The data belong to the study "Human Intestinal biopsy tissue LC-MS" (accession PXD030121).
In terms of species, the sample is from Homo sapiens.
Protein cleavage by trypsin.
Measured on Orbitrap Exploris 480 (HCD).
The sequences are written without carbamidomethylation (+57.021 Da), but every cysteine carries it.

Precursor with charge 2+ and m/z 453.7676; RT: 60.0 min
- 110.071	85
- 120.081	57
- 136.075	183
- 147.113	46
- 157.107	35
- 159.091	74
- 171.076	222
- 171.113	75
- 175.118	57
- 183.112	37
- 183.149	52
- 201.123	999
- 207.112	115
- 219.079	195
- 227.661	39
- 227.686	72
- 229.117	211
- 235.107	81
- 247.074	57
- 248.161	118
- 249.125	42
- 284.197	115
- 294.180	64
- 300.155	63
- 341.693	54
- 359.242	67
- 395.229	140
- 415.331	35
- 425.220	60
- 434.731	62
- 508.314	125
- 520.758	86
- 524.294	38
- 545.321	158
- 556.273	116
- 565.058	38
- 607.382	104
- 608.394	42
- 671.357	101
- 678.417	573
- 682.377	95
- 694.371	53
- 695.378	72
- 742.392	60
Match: DIAVLFTK
Confidence: almost certain, 99%
Modified residues: none; Precursor mass error: -1.7 ppm; Backbone bonds with an ion: 6 of 7; Observed mass: 905.521 Da; Residues whose order the peaks leave open: D1-I2
Assigned peaks: 201.123 -> a2 | 678.417 -> y6 | 229.117 -> b2 | 395.229 -> y3 | 508.314 -> y4 | 248.161 -> y2 | 284.197 -> int. IAV | 607.382 -> y5 | 171.113 -> int. AV | 300.155 -> b3 | 120.081 -> Imm-F | 147.113 -> y1 | 249.125 -> int. FT